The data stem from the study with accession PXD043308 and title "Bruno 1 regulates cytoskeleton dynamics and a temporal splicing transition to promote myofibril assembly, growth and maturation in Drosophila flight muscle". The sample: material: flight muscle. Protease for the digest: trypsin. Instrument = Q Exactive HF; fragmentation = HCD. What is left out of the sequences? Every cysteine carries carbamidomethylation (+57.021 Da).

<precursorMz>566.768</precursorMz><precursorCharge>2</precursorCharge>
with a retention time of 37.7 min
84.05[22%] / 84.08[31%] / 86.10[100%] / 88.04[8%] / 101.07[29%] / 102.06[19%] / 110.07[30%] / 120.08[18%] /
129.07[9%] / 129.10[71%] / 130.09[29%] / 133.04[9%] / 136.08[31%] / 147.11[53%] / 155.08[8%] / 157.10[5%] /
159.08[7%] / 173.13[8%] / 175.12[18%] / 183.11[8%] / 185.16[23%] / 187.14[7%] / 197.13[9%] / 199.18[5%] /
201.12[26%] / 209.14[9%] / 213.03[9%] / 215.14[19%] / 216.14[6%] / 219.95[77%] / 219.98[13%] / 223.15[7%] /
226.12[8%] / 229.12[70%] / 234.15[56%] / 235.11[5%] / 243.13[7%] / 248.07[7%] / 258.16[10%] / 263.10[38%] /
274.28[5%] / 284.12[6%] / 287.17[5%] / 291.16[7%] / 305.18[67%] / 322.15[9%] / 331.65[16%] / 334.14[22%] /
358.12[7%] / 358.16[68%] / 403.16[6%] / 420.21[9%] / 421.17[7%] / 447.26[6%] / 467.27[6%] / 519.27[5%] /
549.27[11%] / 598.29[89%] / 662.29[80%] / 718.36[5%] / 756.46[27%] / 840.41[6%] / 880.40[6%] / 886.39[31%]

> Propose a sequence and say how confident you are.
LDEIPQDM(+15.99)R
Estimated probability: 0.95
Runners-up: none

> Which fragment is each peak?
84.05 (imm E-H2O), 86.10 (imm L/I), 88.04 (imm D), 101.07 (imm Q), 102.06 (imm E), 175.12 (y1), 201.12 (a2), 229.12 (b2), 258.16 (y2-CH4SO), 322.15 (y2), 331.65 (y5++), 358.16 (b3), 598.29 (y5-CH4SO), 662.29 (y5)

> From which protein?
Elongation factor G, mitochondrial (mEFG1, Q9VM33), residues 231 to 239.

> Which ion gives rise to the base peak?
The m/z 86.10 peak is imm L/I, meaning the immonium ion of leucine or isoleucine.

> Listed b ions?
b2 and b3.